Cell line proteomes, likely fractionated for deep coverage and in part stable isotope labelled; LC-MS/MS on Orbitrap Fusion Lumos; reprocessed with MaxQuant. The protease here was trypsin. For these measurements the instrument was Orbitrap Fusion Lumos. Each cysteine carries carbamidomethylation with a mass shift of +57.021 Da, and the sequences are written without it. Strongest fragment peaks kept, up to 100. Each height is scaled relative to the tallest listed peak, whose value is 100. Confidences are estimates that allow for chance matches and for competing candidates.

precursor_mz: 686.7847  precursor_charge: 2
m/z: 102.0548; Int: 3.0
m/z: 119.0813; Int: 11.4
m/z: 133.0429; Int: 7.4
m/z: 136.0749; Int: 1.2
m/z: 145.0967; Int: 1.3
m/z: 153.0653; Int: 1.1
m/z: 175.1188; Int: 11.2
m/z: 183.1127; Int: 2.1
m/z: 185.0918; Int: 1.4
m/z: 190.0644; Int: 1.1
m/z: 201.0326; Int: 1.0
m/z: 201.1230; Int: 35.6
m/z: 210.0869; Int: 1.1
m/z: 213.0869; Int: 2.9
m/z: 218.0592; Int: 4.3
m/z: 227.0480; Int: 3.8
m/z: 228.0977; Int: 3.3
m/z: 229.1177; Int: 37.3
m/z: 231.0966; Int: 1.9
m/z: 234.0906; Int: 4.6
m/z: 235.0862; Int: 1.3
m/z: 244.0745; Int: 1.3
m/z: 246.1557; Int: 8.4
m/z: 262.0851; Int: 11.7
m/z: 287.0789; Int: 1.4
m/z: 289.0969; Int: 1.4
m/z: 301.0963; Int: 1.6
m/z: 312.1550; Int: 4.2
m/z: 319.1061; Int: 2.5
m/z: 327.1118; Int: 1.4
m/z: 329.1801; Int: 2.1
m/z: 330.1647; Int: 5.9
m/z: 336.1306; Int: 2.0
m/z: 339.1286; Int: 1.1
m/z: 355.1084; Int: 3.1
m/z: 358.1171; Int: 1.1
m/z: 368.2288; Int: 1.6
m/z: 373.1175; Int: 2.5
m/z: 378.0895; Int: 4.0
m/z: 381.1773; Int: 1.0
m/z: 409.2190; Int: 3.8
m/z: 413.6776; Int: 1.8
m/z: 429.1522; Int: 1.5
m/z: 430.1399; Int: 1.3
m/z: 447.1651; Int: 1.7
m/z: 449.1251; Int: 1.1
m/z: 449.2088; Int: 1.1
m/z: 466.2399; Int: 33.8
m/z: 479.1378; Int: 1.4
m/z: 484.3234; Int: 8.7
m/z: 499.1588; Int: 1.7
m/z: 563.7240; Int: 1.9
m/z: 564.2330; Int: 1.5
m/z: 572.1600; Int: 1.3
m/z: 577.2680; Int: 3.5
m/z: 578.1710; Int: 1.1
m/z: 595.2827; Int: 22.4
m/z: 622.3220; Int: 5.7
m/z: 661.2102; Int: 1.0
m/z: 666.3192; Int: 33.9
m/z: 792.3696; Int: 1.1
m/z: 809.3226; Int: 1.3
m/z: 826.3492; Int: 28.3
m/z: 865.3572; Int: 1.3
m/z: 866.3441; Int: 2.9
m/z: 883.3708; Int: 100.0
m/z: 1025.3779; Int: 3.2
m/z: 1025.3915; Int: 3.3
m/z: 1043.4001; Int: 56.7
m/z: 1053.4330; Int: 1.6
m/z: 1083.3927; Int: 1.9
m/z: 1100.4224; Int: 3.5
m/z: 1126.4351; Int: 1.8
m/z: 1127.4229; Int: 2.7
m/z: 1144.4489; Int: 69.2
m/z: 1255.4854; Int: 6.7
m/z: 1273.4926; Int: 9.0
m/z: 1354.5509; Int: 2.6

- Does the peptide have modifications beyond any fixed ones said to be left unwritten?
  No, none to report.

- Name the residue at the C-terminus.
  Arginine, written R.

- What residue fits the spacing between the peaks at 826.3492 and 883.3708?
  Peak-to-peak difference 57.0216; matches glycine (G), residue mass 57.0215.

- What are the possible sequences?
  VETCGCAEGYAR (0.99)

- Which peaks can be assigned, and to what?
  {"y1": 175.1188, "y2": 246.1557, "y3": 409.2190, "y4": 466.2399, "y5": 595.2827, "y6": 666.3192, "y7": 826.3492, "y7^2": 413.6776, "y8": 883.3708, "y9": 1043.4001, "y10": 1144.4489, "y11": 1273.4926, "b2": 229.1177, "b3": 330.1647, "y4-NH3": 449.2088, "y5-H2O": 577.2680, "y7-NH3": 809.3226, "y8-H2O": 865.3572, "y8-NH3": 866.3441, "y9-H2O": 1025.3915, "y10-H2O": 1126.4351, "y10-H2O^2": 563.7240, "y11-H2O": 1255.4854, "b3-H2O": 312.1550, "a2": 201.1230, "internal CG-CO": 190.0644, "internal ET-H2O": 213.0869, "internal CG": 218.0592, "internal ET": 231.0966, "internal TC-CO": 234.0906, "internal TC-H2O": 244.0745, "internal TC": 262.0851, "internal GCA": 289.0969, "internal TCG-H2O": 301.0963, "internal TCG": 319.1061, "internal CGC": 378.0895, "internal CGCA": 449.1251, "internal TCGC": 479.1378, "Imm-E": 102.0548, "Imm-C(cam)": 133.0429, "Imm-Y": 136.0749}

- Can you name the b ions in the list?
  b2 and b3.

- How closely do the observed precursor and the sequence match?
  Against the calculated m/z of 686.7846, the error is +0.1 ppm.

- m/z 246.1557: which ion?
  m/z 246.1557 is assigned as y2, that is, the last 2 residues (AR), charge 1+.